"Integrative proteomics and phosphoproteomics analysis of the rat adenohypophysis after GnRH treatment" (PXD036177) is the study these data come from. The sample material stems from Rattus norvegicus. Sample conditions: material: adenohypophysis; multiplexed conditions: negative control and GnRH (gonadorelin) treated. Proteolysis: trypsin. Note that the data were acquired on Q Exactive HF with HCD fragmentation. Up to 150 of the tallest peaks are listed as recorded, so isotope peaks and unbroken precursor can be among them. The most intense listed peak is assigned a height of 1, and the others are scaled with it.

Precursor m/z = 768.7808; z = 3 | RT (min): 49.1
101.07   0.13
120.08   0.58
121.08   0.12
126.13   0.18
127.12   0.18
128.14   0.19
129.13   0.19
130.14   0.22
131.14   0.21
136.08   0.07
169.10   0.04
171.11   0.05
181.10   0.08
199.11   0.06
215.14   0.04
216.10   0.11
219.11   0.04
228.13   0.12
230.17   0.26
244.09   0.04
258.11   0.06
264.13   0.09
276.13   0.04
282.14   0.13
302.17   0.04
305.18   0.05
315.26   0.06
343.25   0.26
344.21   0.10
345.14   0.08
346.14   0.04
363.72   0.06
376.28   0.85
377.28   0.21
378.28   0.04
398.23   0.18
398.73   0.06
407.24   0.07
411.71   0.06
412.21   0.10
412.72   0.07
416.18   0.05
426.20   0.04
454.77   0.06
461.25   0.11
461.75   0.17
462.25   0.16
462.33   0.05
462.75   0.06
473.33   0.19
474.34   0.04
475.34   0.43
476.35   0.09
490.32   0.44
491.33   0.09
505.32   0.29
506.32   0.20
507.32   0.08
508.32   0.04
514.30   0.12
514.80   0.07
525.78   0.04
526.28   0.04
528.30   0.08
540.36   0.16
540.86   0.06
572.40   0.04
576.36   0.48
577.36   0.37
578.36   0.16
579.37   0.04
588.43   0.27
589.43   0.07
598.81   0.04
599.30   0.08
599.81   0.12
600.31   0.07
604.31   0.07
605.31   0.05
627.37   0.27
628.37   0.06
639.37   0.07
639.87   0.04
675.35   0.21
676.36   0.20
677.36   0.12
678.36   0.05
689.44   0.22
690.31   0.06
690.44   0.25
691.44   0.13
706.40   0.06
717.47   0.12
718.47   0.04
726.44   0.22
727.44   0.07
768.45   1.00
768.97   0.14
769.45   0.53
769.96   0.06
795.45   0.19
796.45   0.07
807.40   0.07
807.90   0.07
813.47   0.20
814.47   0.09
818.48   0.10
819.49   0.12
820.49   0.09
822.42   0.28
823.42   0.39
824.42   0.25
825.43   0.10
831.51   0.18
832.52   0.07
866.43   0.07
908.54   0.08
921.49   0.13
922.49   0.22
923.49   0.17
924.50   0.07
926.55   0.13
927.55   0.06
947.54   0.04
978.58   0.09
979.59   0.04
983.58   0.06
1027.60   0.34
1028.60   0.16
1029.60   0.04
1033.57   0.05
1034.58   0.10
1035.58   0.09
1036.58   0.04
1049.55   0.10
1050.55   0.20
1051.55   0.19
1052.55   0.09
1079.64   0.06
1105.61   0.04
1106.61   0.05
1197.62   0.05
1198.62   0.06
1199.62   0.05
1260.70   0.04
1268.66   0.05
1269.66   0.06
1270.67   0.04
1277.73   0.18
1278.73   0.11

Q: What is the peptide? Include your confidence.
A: {"[TMT6plex]-NPSVVSLTPTTFNELVK[TMT6plex]": "99%"}

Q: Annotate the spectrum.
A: 376.28 (y1), 475.34 (y2), 588.43 (y3), 717.47 (y4), 831.51 (y5), 978.58 (y6), 1277.73 (y9), 639.37 (y9^2+), 344.21 (b1), 528.30 (b3), 627.37 (b4), 726.44 (b5), 813.47 (b6), 926.55 (b7), 1027.60 (b8), 1260.70 (y9-17), 795.45 (b6-18), 908.54 (b7-18), 302.17 (SLT internal), 690.31 (PTTFNE internal), 120.08 (immonium F), 230.17 (cleaved tag), 126.13 (reporter ion), 127.12 (reporter ion), 128.14 (reporter ion), 129.13 (reporter ion), 130.14 (reporter ion), 131.14 (reporter ion), 121.08 (immonium F M+1), 377.28 (y1 M+1), 378.28 (y1 M+2), 476.35 (y2 M+1), 589.43 (y3 M+1), 628.37 (b4 M+1), 639.87 (y9^2+ M+1), 718.47 (y4 M+1), 727.44 (b5 M+1), 796.45 (b6-18 M+1), 814.47 (b6 M+1), 832.52 (y5 M+1), 927.55 (b7 M+1), 979.59 (y6 M+1), 1028.60 (b8 M+1), 1029.60 (b8 M+2), 1278.73 (y9 M+1)
Probable second peptide in the scan: [TMT6plex]-STGEAFVQFASQEIAEK[TMT6plex] [z=3] - 505.32 (y2), 576.36 (y3), 604.31 (b4), 675.35 (b5), 689.44 (y4), 818.48 (y5), 822.42 (b6), 921.49 (b7), 1033.57 (y7), 1049.55 (b8)